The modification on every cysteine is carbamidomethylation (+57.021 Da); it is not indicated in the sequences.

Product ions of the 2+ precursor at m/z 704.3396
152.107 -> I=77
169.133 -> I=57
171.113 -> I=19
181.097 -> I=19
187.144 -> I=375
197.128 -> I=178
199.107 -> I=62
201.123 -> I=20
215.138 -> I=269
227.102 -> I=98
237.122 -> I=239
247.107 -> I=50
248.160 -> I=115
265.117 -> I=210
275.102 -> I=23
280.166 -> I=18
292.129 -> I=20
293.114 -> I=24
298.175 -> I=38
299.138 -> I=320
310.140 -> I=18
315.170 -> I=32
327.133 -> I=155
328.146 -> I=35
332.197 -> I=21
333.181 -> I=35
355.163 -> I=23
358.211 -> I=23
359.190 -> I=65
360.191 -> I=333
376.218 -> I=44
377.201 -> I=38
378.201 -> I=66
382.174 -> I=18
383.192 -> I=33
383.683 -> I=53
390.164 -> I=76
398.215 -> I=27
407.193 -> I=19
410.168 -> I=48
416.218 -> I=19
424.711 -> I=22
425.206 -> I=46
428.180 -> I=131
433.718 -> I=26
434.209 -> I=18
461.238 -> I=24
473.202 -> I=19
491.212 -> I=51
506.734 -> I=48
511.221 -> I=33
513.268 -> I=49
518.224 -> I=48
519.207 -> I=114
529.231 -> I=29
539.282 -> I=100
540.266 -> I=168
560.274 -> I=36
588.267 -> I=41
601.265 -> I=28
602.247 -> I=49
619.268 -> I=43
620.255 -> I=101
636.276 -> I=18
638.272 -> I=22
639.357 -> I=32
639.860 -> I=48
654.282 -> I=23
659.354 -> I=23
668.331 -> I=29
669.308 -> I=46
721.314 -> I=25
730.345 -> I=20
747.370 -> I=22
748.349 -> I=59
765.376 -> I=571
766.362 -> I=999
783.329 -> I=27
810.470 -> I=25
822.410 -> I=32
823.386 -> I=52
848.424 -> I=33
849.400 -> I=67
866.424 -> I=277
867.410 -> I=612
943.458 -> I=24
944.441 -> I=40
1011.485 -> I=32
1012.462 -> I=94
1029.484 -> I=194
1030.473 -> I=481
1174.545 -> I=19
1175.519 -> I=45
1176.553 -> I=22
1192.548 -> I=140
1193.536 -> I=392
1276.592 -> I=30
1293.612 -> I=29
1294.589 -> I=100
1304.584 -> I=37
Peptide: LTYYTPEYQTK as its M+1 isotope [0.35]; or LTYYTPEYQ(+0.98)TK [0.25]
A deamidated peptide is hard to tell from a heavier isotope of the unmodified one.
Assignments for the first candidate: 248.160 is y2 | 376.218 is y3 | 539.282 is y4 | 765.376 is y6 | 383.192 is y6(2+) | 866.424 is y7 | 433.718 is y7(2+) | 1029.484 is y8 | 1192.548 is y9 | 215.138 is b2 | 378.201 is b3 | 358.211 is y3-H2O | 359.190 is y3-NH3 | 747.370 is y6-H2O | 748.349 is y6-NH3 | 849.400 is y7-NH3 | 424.711 is y7-H2O(2+) | 425.206 is y7-NH3(2+) | 1011.485 is y8-H2O | 1012.462 is y8-NH3 | 506.734 is y8-NH3(2+) | 1174.545 is y9-H2O | 1175.519 is y9-NH3 | 588.267 is y9-NH3(2+) | 197.128 is b2-H2O | 360.191 is b3-H2O | 187.144 is a2 | 390.164 is PEY internal | 410.168 is TYY-H2O internal | 428.180 is TYY internal | 491.212 is YTPE internal | 518.224 is PEYQ internal | 529.231 is TYYT internal | 619.268 is PEYQT internal

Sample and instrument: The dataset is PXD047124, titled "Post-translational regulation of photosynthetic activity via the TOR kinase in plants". Species of origin: Nicotiana benthamiana. Recorded for this sample: material: leaf; treatment: biotin labelling; extract: streptavidin enrichment of biotinylated proteins. Protease used: trypsin. MS/MS on Q Exactive, fragmentation by HCD.